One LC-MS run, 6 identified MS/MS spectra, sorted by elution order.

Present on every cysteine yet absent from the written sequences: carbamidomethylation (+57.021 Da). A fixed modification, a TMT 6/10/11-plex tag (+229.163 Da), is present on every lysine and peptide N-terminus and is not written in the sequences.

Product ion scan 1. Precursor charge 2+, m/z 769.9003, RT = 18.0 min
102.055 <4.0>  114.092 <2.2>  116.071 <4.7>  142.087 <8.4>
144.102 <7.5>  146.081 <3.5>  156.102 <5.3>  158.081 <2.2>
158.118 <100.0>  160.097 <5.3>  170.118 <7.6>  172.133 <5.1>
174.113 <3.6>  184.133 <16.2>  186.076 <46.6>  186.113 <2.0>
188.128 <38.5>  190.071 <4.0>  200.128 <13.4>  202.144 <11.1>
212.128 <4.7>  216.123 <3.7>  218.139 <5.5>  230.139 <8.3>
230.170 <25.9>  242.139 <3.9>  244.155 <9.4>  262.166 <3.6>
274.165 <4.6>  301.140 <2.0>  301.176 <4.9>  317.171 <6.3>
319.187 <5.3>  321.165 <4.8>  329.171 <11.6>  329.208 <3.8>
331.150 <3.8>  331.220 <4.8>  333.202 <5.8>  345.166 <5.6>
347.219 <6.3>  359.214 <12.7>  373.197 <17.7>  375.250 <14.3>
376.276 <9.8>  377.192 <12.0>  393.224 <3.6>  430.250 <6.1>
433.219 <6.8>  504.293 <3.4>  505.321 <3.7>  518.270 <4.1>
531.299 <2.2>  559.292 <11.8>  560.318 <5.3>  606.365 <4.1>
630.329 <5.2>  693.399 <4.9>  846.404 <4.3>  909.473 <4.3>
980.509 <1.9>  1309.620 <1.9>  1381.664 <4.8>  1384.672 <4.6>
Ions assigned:
mz,ion
376.276,y1 +K
505.321,y2 +E
606.365,y3 +T
693.399,y4 +S
909.473,y6 +SE
980.509,y7 +A
359.214,b1 +E
430.250,b2 +A
559.292,b3 +E
630.329,b4 +A
846.404,b6 +SE
331.220,a1
531.299,a3
102.055,imm(E)
230.170,whole tag
First choice: EAEASESTEK (good)
Mods: only the fixed ones
Elemental formula: C58[13C]8H109N13[15N]2O26
Theoretical neutral mass: 1537.7877 Da
Precursor mass error: -1.1 ppm
Explained intensity: 18%
Bond coverage: 8 of 9
Organism: Mus musculus
Neutral mass: 1537.786 Da

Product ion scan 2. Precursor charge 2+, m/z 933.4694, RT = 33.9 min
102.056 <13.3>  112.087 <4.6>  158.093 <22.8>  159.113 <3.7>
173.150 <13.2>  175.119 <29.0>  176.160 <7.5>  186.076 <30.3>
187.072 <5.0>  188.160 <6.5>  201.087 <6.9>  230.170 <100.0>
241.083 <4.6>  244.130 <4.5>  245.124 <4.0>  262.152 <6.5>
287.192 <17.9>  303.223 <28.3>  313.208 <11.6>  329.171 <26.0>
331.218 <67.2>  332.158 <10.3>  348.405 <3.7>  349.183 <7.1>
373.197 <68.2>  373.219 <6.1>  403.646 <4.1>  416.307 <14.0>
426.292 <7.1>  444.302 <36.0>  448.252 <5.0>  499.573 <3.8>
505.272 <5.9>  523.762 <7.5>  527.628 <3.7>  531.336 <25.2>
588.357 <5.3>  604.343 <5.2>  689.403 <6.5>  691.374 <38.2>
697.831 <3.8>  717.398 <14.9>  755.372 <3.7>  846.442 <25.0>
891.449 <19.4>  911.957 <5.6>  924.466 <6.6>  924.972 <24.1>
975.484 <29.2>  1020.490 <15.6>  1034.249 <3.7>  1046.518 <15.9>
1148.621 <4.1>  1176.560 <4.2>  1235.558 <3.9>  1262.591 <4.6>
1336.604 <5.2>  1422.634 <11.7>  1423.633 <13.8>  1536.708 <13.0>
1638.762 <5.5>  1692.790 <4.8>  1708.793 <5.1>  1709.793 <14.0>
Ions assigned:
mz,ion
175.119,y1 +R
262.152,y2 +S
349.183,y3 +S
448.252,y4 +V
505.272,y5 +G
604.343,y6 +V
691.374,y7 +S
891.449,y9 +AE
1020.490,y10 +E
1422.634,y14
331.218,b1 +T
444.302,b2 +L
531.336,b3 +S
588.357,b4 +G
717.398,b5 +E
846.442,b6 +E
975.484,b7 +E
1046.518,b8 +A
1262.591,b10 +ES
158.093,y1-NH3
245.124,y2-NH3
332.158,y3-NH3
426.292,b2-H2O
303.223,a1
416.307,a2
689.403,a5
924.466,precursor-H2O 2+
187.072,internal GE
201.087,internal EA
244.130,internal SVG
102.056,imm(E)
112.087,imm(R-NH3)
230.170,whole tag
1423.633,y14 iso1
First choice: TLSGEEEAESVGVSSR (firm)
Mods: only the fixed ones
Elemental formula: C73[13C]4H129N20[15N]O32
Theoretical neutral mass: 1864.9217 Da
Precursor mass error: +1.4 ppm
Explained intensity: 66%
Bond coverage: 15 of 15
Organism: Mus musculus
Neutral mass: 1864.924 Da

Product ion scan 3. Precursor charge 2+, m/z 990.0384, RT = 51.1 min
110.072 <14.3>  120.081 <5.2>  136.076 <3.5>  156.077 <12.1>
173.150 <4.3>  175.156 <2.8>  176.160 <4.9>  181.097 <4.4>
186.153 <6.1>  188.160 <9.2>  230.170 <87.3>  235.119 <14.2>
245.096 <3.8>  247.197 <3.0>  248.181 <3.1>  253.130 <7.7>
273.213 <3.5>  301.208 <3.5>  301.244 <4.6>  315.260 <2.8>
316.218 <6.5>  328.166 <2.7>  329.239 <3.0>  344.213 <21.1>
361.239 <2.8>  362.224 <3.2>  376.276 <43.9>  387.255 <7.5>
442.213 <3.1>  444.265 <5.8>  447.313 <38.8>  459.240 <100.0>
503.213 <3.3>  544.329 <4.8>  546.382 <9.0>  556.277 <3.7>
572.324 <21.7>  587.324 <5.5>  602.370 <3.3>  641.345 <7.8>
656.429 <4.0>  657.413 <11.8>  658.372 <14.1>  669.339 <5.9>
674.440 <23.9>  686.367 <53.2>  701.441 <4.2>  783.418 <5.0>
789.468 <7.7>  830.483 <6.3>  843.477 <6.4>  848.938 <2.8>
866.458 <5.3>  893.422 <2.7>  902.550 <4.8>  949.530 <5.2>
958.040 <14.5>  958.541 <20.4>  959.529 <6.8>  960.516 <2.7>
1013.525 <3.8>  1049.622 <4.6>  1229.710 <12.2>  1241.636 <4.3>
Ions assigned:
mz,ion
376.276,y1 +K
447.313,y2 +A
546.382,y3 +V
674.440,y4 +Q
789.468,y5 +D
902.550,y6 +L
1049.622,y7 +F
344.213,b1 +N
459.240,b2 +D
572.324,b3 +L
686.367,b4 +N
783.418,b5 +P
656.429,y4-H2O
657.413,y4-NH3
1229.710,y9-CH4SO
442.213,b2-NH3
669.339,b4-NH3
866.458,b6-CH4SO
1013.525,b7-CH4SO
1241.636,b9-CH4SO
316.218,a1
544.329,a3
658.372,a4
958.040,precursor-CH4SO 2+
245.096,internal PM[+15.9949]
120.081,imm(F)
230.170,whole tag
958.541,precursor-CH4SO 2+ iso1
First choice: NDLNPM[+15.9949]FLDQVAK (firm)
Mods: oxidation on M6
Elemental formula: C82[13C]8H145N19[15N]2O26S
Theoretical neutral mass: 1978.0599 Da
Precursor mass error: +1.2 ppm
Explained intensity: 74%
Bond coverage: 12 of 12
Organism: Mus musculus
Neutral mass: 1978.062 Da

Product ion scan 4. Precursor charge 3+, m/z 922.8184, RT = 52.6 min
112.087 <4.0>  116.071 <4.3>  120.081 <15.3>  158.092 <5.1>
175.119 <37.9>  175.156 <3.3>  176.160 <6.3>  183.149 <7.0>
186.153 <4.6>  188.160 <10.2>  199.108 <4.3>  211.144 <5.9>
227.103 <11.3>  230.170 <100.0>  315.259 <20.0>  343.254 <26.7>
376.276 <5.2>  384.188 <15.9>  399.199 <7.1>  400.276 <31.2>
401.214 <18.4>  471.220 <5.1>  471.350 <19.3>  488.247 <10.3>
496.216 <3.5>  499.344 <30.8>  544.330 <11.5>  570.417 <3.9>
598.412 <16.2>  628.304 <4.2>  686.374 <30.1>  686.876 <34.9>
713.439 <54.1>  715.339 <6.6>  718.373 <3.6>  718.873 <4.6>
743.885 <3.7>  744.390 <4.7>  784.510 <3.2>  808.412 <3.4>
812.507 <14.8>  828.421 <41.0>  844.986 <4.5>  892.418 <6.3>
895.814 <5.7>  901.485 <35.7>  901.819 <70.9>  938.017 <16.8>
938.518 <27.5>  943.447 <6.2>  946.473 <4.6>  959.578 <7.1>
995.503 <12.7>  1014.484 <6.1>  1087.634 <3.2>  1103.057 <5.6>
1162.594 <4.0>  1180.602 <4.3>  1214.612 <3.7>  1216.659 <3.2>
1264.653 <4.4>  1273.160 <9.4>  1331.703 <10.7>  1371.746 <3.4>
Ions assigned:
mz,ion
175.119,y1 +R
401.214,y3 +PE
488.247,y4 +S
892.418,y8
718.373,y11 2+ +KAD
343.254,b1 +L
400.276,b2 +G
499.344,b3 +V
598.412,b4 +V
713.439,b5 +D
812.507,b6 +V
959.578,b7 +F
1087.634,b8 +Q
1331.703,b10 +ED
844.986,b11 2+ +K
938.017,b13 2+ +AD
158.092,y1-NH3
384.188,y3-NH3
471.220,y4-NH3
628.304,y6-CH4SO
715.339,y7-CH4SO
828.421,y8-CH4SO
943.447,y9-CH4SO
1014.484,y10-CH4SO
1371.746,y11-CH4SO
686.374,y11-CH4SO 2+
315.259,a1
471.350,a3
570.417,a4
784.510,a6
901.485,precursor-CH4SO 3+
199.108,internal PE-CO
227.103,internal PE
544.330,internal DKA
112.087,imm(R-NH3)
120.081,imm(F)
230.170,whole tag
686.876,y11-CH4SO 2+ iso1
718.873,y11 2+ iso1
901.819,precursor-CH4SO 3+ iso1
938.518,b13 2+ iso1
First choice: LGVVDVFQEDKADLSGM[+15.9949]SPER (firm)
Mods: oxidation on M17
Elemental formula: C114[13C]8H198N28[15N]2O40S
Theoretical neutral mass: 2765.4311 Da
Precursor mass error: +0.8 ppm
Explained intensity: 86%
Bond coverage: 14 of 20
Organism: Mus musculus
Neutral mass: 2765.433 Da

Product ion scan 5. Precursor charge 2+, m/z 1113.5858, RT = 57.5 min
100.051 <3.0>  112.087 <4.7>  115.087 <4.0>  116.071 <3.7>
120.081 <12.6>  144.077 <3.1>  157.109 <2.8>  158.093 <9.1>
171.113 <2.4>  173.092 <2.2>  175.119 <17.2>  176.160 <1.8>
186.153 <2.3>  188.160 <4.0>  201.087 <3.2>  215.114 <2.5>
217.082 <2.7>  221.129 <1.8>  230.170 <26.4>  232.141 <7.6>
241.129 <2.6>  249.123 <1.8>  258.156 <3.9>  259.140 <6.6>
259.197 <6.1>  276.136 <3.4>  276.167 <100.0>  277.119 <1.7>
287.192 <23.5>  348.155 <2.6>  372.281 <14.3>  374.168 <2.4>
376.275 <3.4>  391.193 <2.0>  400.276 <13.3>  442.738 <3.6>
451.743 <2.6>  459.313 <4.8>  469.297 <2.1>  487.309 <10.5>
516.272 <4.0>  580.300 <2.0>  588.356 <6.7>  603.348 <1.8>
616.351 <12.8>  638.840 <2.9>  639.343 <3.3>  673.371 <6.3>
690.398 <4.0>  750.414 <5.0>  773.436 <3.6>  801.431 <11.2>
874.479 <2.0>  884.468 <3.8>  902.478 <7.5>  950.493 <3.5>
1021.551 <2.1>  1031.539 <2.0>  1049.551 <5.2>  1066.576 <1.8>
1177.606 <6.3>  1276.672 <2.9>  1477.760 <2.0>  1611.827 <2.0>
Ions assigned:
mz,ion
175.119,y1 +R
276.167,y2 +T
391.193,y3 +D
603.348,y5 +IV
750.414,y6 +F
950.493,y8 +AE
287.192,b1 +G
400.276,b2 +L
487.309,b3 +S
616.351,b4 +E
673.371,b5 +G
801.431,b6 +Q
902.478,b7 +T
1049.551,b8 +F
1177.606,b9 +Q
1276.672,b10 +V
157.109,y1-H2O
158.093,y1-NH3
258.156,y2-H2O
259.140,y2-NH3
374.168,y3-NH3
469.297,b3-H2O
884.468,b7-H2O
1031.539,b8-H2O
259.197,a1
372.281,a2
459.313,a3
588.356,a4
773.436,a6
874.479,a7
1021.551,a8
171.113,internal VA
173.092,internal AE-CO
201.087,internal AE
217.082,internal SE
221.129,internal TF-CO
249.123,internal TF
276.136,internal FQ
277.119,internal EF
348.155,internal AEF
112.087,imm(R-NH3)
120.081,imm(F)
230.170,whole tag
First choice: GLSEGQTFQVAEFIVDTR (firm)
Mods: only the fixed ones
Elemental formula: C96[13C]4H157N24[15N]O32
Theoretical neutral mass: 2225.1531 Da
Precursor mass error: +1.8 ppm
Explained intensity: 85%
Bond coverage: 15 of 17
Organism: Mus musculus
Neutral mass: 2225.157 Da

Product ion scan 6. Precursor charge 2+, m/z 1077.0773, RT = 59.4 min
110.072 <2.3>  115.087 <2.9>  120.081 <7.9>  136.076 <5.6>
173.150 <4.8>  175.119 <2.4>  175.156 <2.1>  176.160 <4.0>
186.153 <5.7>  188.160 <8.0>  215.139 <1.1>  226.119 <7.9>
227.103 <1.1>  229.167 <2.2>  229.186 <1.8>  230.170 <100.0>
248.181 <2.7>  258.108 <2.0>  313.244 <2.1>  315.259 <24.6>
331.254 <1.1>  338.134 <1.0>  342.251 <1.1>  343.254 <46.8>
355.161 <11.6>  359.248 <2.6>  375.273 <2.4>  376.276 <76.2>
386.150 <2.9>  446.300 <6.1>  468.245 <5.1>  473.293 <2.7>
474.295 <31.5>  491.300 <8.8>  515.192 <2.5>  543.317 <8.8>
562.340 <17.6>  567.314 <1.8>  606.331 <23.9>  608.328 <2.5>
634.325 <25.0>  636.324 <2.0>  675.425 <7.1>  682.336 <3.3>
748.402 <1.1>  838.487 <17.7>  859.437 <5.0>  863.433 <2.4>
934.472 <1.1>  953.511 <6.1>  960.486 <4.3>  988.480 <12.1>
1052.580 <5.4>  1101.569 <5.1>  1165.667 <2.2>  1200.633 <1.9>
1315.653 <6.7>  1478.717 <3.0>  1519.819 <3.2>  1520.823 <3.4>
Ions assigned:
mz,ion
376.276,y1 +K
491.300,y2 +D
562.340,y3 +A
675.425,y4 +I
838.487,y5 +Y
953.511,y6 +D
1052.580,y7 +V
1165.667,y8 +I
1519.819,y11 +PQE
343.254,b1 +L
474.295,b2 +M
634.325,b3 +C
859.437,b5 +PQ
988.480,b6 +E
1101.569,b7 +I
1200.633,b8 +V
1315.653,b9 +D
1478.717,b10 +Y
359.248,y1-NH3
473.293,y2-H2O
315.259,a1
446.300,a2
606.331,a3
960.486,a6
226.119,internal PQ
258.108,internal QE
355.161,internal PQE
386.150,internal CPQ
468.245,internal PQEI
515.192,internal CPQE
567.314,internal PQEIV
682.336,internal PQEIVD
136.076,imm(Y)
230.170,whole tag
1520.823,y11 iso1
First choice: LMCPQEIVDYIADK (firm)
Mods: only the fixed ones
Elemental formula: C90[13C]8H159N19[15N]2O28S2
Theoretical neutral mass: 2152.1314 Da
Precursor mass error: +4.0 ppm
Explained intensity: 87%
Bond coverage: 12 of 13
Organism: Mus musculus
Neutral mass: 2152.140 Da

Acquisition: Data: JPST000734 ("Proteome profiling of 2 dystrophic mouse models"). Material from Mus musculus was analysed. Conditions of this sample: strain: C57BL/6 background; material: tibialis anterior muscle; health: mixed: healthy and Duchenne muscular dystrophy models; time: 80 weeks of age; multiplexed genotypes: wild type, mdx, mdx52 (3 mice each); fraction: IEF fraction 24. Enzymatic digestion was performed using trypsin. These are HCD spectra acquired on Q Exactive.